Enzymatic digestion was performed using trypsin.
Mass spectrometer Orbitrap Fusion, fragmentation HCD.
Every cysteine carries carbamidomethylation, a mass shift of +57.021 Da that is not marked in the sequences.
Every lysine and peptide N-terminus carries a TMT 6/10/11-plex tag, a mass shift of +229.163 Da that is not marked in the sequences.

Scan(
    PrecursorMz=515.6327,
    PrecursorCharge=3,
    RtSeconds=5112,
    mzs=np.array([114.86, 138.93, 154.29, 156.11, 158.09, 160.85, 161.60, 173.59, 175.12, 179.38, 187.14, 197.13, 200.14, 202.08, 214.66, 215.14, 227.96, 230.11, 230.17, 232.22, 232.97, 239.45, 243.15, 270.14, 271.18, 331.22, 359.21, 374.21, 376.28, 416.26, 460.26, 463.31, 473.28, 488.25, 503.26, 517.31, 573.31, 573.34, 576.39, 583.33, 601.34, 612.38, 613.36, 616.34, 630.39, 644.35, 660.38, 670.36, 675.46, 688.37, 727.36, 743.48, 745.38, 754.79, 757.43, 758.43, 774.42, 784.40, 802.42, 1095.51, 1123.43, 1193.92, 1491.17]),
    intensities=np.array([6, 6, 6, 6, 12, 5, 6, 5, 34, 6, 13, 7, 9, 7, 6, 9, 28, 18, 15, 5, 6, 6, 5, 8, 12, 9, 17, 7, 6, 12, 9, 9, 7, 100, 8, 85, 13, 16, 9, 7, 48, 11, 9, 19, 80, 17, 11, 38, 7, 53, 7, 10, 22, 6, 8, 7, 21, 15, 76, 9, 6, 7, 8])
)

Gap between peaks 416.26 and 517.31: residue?
They sit 101.05 apart, and that matches threonine (T) (residue mass 101.05).

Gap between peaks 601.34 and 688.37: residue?
Here the gap is 87.03, a match for serine (S) with its residue mass of 87.03.

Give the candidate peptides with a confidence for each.
1) EELSNILTQLR | 99%

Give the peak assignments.
y1+ 175.12 | y3+ 416.26 | y4+ 517.31 | y5+ 630.39 | y6+ 743.48 | b1+ 359.21 | b2+ 488.25 | b3+ 601.34 | b4+ 688.37 | b5+ 802.42 | y1-NH3+ 158.09 | y2-NH3+ 271.18 | y5-H2O+ 612.38 | y5-NH3+ 613.36 | b3-H2O+ 583.33 | b4-H2O+ 670.36 | b5-H2O+ 784.40 | a1+ 331.22 | a2+ 460.26 | a3+ 573.34 | a4+ 660.38 | a5+ 774.42 | LT-CO internal 187.14 | LT-H2O internal 197.13 | SN internal 202.08 | LT internal 215.14 | TQ internal 230.11 | intact tag 230.17